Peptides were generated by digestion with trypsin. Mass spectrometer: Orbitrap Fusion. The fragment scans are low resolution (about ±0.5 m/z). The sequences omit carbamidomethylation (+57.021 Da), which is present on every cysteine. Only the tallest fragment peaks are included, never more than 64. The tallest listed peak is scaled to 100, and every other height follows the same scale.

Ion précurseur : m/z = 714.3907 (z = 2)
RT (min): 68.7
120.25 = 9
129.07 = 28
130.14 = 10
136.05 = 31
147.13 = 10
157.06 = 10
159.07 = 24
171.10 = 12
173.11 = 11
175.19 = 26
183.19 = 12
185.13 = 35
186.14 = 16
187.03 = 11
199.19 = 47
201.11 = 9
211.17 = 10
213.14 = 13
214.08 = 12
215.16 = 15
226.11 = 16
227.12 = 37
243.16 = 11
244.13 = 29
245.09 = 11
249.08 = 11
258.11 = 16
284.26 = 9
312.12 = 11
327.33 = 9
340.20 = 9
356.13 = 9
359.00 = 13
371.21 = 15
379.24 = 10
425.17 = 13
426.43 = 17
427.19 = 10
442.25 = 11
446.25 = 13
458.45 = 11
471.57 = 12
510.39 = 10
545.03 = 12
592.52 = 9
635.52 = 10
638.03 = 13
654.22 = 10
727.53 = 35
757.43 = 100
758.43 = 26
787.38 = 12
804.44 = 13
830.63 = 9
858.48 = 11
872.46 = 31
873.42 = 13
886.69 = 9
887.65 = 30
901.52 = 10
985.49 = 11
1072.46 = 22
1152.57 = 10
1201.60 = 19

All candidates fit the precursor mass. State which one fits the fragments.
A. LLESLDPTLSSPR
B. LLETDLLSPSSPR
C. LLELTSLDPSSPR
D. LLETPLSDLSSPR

LLESLDPTLSSPR (A).

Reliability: firm
Fragment assignments: 175.19 y1, 446.25 y4, 757.43 y7, 379.24 y7(2+), 872.46 y8, 985.49 y9, 1072.46 y10, 1201.60 y11, 227.12 b2, 356.13 b3, 157.06 y1-18, 425.17 b4-18, 199.19 a2, 758.43 y7 M+1, 873.42 y8 M+1